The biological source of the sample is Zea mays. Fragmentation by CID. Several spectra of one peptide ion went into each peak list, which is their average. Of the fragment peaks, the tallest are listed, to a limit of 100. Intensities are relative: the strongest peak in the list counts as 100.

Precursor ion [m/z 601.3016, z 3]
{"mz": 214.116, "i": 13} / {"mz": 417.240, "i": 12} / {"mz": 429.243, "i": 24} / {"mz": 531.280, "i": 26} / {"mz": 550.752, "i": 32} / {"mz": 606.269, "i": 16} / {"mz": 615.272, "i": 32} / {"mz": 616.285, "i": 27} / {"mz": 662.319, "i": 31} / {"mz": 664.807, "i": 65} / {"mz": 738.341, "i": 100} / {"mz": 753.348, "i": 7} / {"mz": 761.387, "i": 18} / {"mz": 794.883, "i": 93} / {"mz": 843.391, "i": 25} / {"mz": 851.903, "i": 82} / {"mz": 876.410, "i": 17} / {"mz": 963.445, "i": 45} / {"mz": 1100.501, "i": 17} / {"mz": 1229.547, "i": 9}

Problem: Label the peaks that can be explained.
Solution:
y12^2+: 738.341
y13^2+: 794.883
y14^2+: 851.903
y11^2+: 664.807
y8: 963.445
y10^2+: 615.272
y9^2+: 550.752
y5: 662.319
y4: 531.280
y14-NH3^2+: 843.391
y6: 761.387
y9: 1100.501
y7: 876.410
y10-H2O^2+: 606.269
b2: 214.116
y3: 417.240
y10: 1229.547

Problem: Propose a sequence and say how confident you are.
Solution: VNLFVEHSDVMNLER
Confidence in the match: 99%

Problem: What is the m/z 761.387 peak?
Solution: That's y6 at m/z 761.387, in other words the last 6 residues (VMNLER), charge 1+.

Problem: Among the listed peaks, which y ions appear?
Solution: y3, y4, y5, y6, y7, y8, y9, y10, y11, y12, y13 and y14.